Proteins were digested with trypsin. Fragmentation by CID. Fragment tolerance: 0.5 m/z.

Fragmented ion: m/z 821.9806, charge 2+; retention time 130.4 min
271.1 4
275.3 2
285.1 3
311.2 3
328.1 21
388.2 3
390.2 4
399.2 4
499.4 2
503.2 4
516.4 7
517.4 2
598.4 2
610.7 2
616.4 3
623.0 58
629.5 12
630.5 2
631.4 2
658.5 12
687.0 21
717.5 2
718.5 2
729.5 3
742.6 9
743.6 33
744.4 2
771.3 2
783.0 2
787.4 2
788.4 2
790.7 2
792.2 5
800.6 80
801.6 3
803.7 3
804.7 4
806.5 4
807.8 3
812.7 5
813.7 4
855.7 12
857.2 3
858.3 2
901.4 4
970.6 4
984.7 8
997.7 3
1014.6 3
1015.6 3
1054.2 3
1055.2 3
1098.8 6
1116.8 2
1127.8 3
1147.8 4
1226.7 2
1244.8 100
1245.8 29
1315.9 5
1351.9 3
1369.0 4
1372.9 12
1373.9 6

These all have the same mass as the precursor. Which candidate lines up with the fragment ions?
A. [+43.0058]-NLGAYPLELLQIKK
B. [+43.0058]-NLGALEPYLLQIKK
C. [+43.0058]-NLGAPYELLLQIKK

Answer: C, [+43.0058]-NLGAPYELLLQIKK. A count of matched b and y ions gives 20 for A, 19 for B and 23 for C.

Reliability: 0.90
Fragment ions: 271.1: b2; 275.3: y2; 311.2: b3-NH3; 328.1: b3; 388.2: y3; 399.2: b4; 499.4: y4-NH3; 516.4: y4; 517.4: y4 iso1; 623.0: y10++; 629.5: y5; 630.5: y5 iso1; 658.5: y11++; 687.0: y12++; 742.6: y6; 743.6: y13++; 771.3: b7-NH3; 788.4: b7; 855.7: y7; 901.4: b8; 984.7: y8; 1014.6: b9; 1127.8: b10; 1147.8: y9; 1226.7: y10-H2O; 1244.8: y10; 1245.8: y10 iso1; 1315.9: y11; 1372.9: y12; 1373.9: y12 iso1